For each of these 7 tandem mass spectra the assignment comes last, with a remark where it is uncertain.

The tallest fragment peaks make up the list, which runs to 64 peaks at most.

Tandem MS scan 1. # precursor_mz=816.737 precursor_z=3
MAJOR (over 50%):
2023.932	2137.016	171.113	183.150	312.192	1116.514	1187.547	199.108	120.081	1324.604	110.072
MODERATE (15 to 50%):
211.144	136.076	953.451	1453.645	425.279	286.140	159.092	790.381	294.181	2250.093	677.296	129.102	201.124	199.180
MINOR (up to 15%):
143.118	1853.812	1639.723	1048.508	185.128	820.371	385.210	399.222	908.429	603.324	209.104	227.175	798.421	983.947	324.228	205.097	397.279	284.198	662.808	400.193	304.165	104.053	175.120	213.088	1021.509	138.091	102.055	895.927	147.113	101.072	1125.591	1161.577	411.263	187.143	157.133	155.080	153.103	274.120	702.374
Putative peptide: TPILGLDVWEHAYYLNYQN[-17.0265]R
Confidence in the match: 0.40
Other possibilities: TPILGLDVWEHAYYLN[-17.0265]YQNR, probability 0.20; TPILGLDVWEHAYYLNYQ[-17.0265]NR, probability 0.10
Same sequence; the site is what is uncertain.
Neutral mass: 2447.189 Da
Labelled peaks, taking the likeliest candidate: 2023.93 is y16, 2137.02 is y17, 171.11 is a2, 183.15 is int(PI-CO), 312.19 is b3, 1116.51 is y8, 1187.55 is y9, 199.11 is b2, 1324.60 is y10, 110.07 is H immonium, 211.14 is int(PI), 136.08 is Y immonium, 953.45 is y7, 1453.65 is y11, 425.28 is b4, 286.14 is int(GLD), 159.09 is W immonium, 790.38 is y6, 294.18 is b3-H2O, 2250.09 is y18, 677.30 is y5, 199.18 is int(IL-CO), 1853.81 is y14, 1639.72 is y12, 820.37 is y12^2, 385.21 is int(GLDV), 399.22 is int(LGLD), 209.10 is int(HA), 227.18 is int(IL), 983.95 is y15^2, 324.23 is int(PIL), 397.28 is a4, 284.20 is a3, 662.81 is y10^2, 400.19 is y3, 175.12 is y1, 102.06 is E immonium, 101.07 is Q immonium

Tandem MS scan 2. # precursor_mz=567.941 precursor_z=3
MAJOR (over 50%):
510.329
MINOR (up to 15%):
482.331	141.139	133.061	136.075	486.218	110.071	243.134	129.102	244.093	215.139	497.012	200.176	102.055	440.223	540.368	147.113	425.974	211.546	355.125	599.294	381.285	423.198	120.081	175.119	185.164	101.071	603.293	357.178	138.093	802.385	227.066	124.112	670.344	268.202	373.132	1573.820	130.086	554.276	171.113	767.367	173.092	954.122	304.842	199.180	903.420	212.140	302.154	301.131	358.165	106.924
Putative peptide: IEDQLAETAQYHGIN
Confidence in the match: 0.99
Mods: none
Chemical formula: C73H112N20O27
Intensity explained: 22%
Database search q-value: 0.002
Neutral mass: 1700.801 Da
Specificity: one end was not made by the enzyme
Stretches of unproven order: I1-E2, A9-Q10, H12-I14
Labelled peaks: 133.06 is y1, 136.08 is Y immonium, 486.22 is b4, 110.07 is H immonium, 243.13 is b2, 215.14 is a2, 102.06 is E immonium, 440.22 is y4, 599.29 is b5, 423.20 is y4-NH3, 101.07 is Q immonium, 603.29 is y5, 802.39 is y7, 670.34 is b6, 903.42 is y8, 302.15 is y5^2, 358.17 is b3

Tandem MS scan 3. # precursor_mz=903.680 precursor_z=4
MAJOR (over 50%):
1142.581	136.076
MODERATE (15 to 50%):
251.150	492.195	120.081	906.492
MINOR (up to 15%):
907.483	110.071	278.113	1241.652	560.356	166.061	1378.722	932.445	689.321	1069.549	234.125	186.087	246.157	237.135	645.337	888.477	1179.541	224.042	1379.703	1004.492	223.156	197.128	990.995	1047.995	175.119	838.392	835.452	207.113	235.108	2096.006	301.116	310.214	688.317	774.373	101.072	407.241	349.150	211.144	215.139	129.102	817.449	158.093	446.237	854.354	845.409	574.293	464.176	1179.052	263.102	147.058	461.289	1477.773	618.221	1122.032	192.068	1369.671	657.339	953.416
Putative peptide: LHPLVC[+71.0371]TAYNADFDGDQMAVHVPLSAEAQAEAR via the M+1 peak
Confidence in the match: 0.75
Other possibilities: LHPLVC[+71.0371]TAYNADFDGDQ[+0.9840]MAVHVPLSAEAQAEAR, probability 0.10
A deamidated peptide is hard to tell from a heavier isotope of the unmodified one.
Neutral mass: 3610.691 Da (M+1 peak)
Labelled peaks, taking the likeliest candidate: 1142.58 is y11, 136.08 is Y immonium, 251.15 is b2, 120.08 is F immonium, 906.49 is b8, 110.07 is H immonium, 278.11 is int(YN), 1241.65 is y12, 560.36 is b5, 1378.72 is y13, 932.45 is y9, 1069.55 is b9, 186.09 is int(NA), 246.16 is y2, 237.14 is int(VH), 645.34 is y6, 888.48 is b8-H2O, 223.16 is a2, 197.13 is int(VP), 1048.00 is y20^2, 175.12 is y1, 835.45 is b7, 207.11 is int(AY-CO), 235.11 is int(AY), 301.12 is int(NAD), 310.21 is int(PLV), 774.37 is y7, 101.07 is Q immonium, 407.24 is int(AVHV), 349.15 is int(AYN), 211.14 is int(PL), 817.45 is b7-H2O, 158.09 is y1-NH3, 446.24 is y4, 845.41 is y8, 574.29 is y5, 464.18 is int(YNAD), 1179.05 is y22^2, 263.10 is int(DF), 461.29 is b4, 1477.77 is y14, 1369.67 is b12

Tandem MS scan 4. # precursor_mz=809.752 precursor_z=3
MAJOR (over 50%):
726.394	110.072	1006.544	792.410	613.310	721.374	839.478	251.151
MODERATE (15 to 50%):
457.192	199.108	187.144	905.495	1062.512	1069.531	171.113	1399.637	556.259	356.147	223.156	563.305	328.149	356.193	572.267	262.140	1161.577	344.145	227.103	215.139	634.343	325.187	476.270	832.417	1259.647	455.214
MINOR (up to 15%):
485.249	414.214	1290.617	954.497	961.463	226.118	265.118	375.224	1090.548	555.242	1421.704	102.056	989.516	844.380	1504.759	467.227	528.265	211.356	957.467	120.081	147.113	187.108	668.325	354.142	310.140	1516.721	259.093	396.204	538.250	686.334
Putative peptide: HIYAQIIDDVN[-17.0265]GVTLASASTLDK
Confidence in the match: 0.70
Neutral mass: 2426.234 Da
Labelled peaks: 726.39 is b6, 110.07 is H immonium, 1006.54 is y10, 792.41 is y8, 613.31 is b5, 721.37 is y7, 839.48 is b7, 251.15 is b2, 187.14 is int(TL-CO), 905.50 is y9, 1069.53 is b9, 223.16 is a2, 563.31 is y5, 262.14 is y2, 344.15 is int(IDD), 215.14 is int(TL), 634.34 is y6, 476.27 is y4, 1259.65 is y13, 485.25 is b4, 414.21 is b3, 954.50 is b8, 375.22 is y3, 1421.70 is b13, 989.52 is y10-NH3, 147.11 is y1, 396.20 is b3-H2O

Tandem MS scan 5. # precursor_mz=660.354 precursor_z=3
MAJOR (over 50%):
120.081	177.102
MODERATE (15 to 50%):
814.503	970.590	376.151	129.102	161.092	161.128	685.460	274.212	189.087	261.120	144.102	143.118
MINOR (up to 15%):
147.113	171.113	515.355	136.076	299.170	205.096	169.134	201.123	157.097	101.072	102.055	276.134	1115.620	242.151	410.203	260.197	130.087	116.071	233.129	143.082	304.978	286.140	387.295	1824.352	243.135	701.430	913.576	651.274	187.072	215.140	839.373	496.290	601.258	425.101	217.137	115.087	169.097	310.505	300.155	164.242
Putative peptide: no peptide assigned
Neutral mass: 1978.040 Da

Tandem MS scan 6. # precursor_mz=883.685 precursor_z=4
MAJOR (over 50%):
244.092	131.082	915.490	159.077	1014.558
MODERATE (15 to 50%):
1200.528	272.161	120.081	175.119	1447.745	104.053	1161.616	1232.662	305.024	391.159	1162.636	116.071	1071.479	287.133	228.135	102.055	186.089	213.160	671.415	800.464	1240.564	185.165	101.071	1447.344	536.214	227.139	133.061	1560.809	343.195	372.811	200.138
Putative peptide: unidentified
Neutral mass: 3530.711 Da

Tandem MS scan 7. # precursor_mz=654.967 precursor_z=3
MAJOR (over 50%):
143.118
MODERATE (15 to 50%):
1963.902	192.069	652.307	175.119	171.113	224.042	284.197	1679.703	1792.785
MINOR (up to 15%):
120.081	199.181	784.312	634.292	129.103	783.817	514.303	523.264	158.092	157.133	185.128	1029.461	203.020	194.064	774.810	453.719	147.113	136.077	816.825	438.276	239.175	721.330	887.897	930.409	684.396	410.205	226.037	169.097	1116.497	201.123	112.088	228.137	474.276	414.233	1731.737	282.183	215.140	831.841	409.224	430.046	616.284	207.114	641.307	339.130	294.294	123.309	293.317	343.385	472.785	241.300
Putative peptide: unknown
Neutral mass: 1961.879 Da

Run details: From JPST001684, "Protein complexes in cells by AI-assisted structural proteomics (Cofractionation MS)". Origin (species): Bacillus subtilis subsp. subtilis str. 168. The digesting enzyme was trypsin. Spectra were acquired on Q Exactive.